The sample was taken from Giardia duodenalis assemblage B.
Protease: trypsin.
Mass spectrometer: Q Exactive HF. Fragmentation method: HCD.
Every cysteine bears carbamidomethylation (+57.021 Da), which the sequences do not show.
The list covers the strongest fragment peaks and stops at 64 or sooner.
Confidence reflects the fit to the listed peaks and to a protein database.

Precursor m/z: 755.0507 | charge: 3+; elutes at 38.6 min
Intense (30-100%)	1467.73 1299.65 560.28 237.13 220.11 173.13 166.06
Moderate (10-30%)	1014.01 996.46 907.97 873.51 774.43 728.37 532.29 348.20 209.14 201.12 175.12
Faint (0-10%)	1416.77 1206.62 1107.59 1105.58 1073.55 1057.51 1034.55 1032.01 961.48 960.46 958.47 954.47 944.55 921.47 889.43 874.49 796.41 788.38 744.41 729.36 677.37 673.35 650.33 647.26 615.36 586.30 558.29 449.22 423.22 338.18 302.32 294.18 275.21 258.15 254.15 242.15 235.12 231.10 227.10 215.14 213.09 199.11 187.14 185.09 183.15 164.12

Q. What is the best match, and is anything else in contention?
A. VHPDPLHPAPELATTETYFK
Estimated confidence: 99%

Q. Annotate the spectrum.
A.
y2: 294.18
y4: 558.29
y6: 788.38
y7: 889.43
y8: 960.46
y9: 1073.55
y11: 1299.65
y11 2+: 650.33
y13: 1467.73
y16 2+: 907.97
y18 2+: 1014.01
b2: 237.13
b4: 449.22
b7: 796.41
a2: 209.14
int PLH: 348.20
int PDPL: 423.22
int PDPLH: 560.28

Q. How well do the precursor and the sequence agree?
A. Compared with the calculated m/z (755.0513), the error amounts to -0.8 ppm.

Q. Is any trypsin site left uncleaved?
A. None were missed.